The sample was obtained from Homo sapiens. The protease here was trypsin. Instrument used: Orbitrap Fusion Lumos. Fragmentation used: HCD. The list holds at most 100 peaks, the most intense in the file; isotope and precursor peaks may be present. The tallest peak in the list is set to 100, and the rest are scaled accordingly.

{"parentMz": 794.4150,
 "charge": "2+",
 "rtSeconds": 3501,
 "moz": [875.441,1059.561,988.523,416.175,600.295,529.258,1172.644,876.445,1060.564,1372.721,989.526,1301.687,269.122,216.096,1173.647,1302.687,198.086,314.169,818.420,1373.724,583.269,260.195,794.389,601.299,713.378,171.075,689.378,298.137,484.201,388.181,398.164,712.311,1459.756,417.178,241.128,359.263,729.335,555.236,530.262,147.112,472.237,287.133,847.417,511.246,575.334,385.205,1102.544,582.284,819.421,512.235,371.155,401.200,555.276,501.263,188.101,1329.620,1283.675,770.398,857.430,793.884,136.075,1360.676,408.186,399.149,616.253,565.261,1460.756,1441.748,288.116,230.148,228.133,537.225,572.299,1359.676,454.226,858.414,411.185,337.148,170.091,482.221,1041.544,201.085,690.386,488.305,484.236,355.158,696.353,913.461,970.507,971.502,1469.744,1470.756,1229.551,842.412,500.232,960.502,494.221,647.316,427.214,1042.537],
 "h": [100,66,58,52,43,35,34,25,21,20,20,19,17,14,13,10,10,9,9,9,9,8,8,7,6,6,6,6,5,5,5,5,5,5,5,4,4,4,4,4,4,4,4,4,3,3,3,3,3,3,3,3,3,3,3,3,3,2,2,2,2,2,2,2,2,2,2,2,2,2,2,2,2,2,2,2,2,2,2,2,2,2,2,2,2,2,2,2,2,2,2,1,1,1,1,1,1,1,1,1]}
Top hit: [Carbamidomethyl]-ASAELALGENSEVLK
ID confidence: 0.35
Neutral mass: 1586.815 Da
Fragment ions:
y1 147.11
y2 260.20
y3 359.26
y4 488.31
y5 575.33
y6 689.38
y7 818.42
y8 875.44
y9 988.52
y10 1059.56
y11 1172.64
y12 1301.69
y13 1372.72
y14 1459.76
b2 216.10
b3 287.13
b4 416.18
b5 529.26
b6 600.30
b7 713.38
b8 770.40
b12 1229.55
y7-NH3^2 401.20
y8-H2O 857.43
y8-NH3 858.41
y9-H2O 970.51
y10-H2O 1041.54
y12-H2O 1283.68
y14-H2O 1441.75
b2-H2O 198.09
b3-H2O 269.12
b4-H2O 398.16
b5-H2O 511.25
b6-H2O 582.28
a2 188.10
a4 388.18
a5 501.26
a6 572.30
int. AE 201.09
int. SAE 288.12
int. AEL 314.17
int. AELA 385.21
b4+i 417.18
b5+i 530.26
b6+i 601.30
y6+i 690.39
y7+i 819.42
y8+i 876.45
y9-H2O+i 971.50
y9+i 989.53
y10+i 1060.56
y11+i 1173.65
y12+i 1302.69
y13+i 1373.72
y14+i 1460.76